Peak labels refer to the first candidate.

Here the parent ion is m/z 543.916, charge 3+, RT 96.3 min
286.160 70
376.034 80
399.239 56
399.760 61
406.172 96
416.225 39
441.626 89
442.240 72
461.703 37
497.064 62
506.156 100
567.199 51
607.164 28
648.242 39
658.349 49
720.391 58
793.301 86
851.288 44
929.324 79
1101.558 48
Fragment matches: 442.24 = y7^2+ | 286.16 = b2
Best match: VWEGDC[+57.0215]FVSFLDR - weak
Measured neutral mass: 1628.726 Da

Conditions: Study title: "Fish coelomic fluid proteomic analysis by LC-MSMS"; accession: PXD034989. Digest: trypsin. The data come from timsTOF Pro.